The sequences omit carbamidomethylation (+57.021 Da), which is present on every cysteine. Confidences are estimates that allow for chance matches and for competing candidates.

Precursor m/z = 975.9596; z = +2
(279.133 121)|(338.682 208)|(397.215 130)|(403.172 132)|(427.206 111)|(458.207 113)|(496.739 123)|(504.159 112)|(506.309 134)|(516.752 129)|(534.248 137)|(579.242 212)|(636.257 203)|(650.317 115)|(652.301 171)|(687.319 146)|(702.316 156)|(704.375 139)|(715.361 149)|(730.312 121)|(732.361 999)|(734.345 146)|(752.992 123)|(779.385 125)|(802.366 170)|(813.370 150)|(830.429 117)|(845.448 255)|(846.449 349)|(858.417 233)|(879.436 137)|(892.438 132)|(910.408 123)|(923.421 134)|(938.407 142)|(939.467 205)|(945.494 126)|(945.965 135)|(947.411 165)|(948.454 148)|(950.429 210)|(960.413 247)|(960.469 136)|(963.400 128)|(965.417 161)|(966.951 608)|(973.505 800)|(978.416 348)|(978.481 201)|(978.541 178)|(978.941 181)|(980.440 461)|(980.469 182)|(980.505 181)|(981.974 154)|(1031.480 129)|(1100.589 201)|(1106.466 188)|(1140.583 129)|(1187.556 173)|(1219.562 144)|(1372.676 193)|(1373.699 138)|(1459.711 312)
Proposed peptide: GEASFSGNDLQISQNDLR (confidence 0.90)
Mods: none | Formula: C80H127N25O32 | Theoretical neutral mass: 1949.9079 Da | Bond coverage: 6 of 17 | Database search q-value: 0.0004 | Neutral mass: 1949.905 Da
Fragment assignments: b6 579.242; b7 636.257; y6 732.361; y7 845.448; b10-H2O 960.413; prec-H2O++ 966.951; y8 973.505; b10 978.416; b11 1106.466; b12 1219.562; y12 1372.676; y13 1459.711

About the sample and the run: In terms of species, the sample is from Arabidopsis thaliana. Conditions of this sample: extract: IgG bead affinity purification, in-gel tryptic digest. Protease used: trypsin. The mass spectrometer was maXis.